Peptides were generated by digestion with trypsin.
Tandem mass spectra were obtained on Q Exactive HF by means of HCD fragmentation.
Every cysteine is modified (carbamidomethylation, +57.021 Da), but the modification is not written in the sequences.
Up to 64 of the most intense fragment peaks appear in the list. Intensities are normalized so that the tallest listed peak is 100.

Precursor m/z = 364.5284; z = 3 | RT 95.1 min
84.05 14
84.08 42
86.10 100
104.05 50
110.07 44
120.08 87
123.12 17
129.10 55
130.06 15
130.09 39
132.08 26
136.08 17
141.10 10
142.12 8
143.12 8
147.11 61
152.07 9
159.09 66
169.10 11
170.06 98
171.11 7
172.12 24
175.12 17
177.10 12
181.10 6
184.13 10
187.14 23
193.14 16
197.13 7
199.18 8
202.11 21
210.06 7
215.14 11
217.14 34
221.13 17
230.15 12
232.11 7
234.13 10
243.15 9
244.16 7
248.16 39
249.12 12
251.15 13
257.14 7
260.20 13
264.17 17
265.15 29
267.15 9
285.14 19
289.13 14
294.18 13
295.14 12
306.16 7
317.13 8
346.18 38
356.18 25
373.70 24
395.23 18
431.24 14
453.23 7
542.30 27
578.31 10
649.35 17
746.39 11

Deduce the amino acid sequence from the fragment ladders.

Precursor m/z 364.5284, charge 3+, neutral mass 1090.563 Da.

The y series is read from the C-terminus and starts from water plus a proton (19.018):
y1 147.11: +128.09 = K
y2 294.18: +147.07 = F
y3 431.24: +137.06 = H
y4 578.31: +147.07 = F
y5 649.35: +71.04 = A
y6 746.39: +97.04 = P
End of the y ladder to MH+: 345.18 = an open gap

Sequence with mass gaps: <gap 345.18>PAFHFK.

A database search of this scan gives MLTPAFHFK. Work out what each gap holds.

345.18 = MLT (calculated 345.172)
Calculated mass 1090.563 Da; observed 1090.563 Da.

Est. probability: 90%
Fragment annotation: immonium K-NH3 84.08, immonium L/I 86.10, immonium M 104.05, immonium H 110.07, immonium F 120.08, y1-H2O 129.10, y1-NH3 130.09, y1 147.11, a2 217.14, y2 294.18, b3 346.18, y6++ 373.70, y3 431.24, y4 578.31, y5 649.35, y6 746.39